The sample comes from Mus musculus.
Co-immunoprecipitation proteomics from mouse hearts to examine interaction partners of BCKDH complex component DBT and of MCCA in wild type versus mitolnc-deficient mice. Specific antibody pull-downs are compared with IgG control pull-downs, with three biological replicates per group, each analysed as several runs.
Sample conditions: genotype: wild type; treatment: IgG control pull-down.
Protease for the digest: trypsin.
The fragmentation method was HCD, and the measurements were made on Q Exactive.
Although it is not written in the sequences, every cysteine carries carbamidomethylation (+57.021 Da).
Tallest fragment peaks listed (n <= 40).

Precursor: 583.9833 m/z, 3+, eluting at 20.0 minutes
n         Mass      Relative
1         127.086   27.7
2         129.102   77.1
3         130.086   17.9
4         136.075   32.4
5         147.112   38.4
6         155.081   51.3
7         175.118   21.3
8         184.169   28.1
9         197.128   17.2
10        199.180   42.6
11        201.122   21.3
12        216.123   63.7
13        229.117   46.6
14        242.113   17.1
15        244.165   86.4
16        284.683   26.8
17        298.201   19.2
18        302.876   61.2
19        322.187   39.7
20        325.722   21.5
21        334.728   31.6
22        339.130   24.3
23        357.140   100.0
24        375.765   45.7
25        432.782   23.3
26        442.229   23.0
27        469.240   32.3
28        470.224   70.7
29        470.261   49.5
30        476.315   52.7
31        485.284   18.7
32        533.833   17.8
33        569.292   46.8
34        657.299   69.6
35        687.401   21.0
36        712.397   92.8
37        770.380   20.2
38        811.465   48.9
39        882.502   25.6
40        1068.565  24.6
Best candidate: (+26)-AGSDLVLDAAVGGKPEPK, probable, 90%
Theoretical neutral mass: 1748.9309 Da
Error: -1.6 ppm
Matched intensity: 56%
Protein's organism: Mus musculus
Neutral mass: 1748.928 Da
Order not shown by the fragments: A1-G2, D8-A9, G12-K14, P15-E16
Ions assigned: 127.086 a2; 129.102 y1-H2O; 130.086 y1-NH3; 147.112 y1; 155.081 b2; 201.122 int DL-CO; 229.117 int DL; 242.113 b3; 244.165 y2; 339.130 b4-H2O; 357.140 b4; 442.229 a5; 470.224 b5; 470.261 y4; 569.292 b6; 712.397 y7; 811.465 y8; 882.502 y9; 1068.565 y11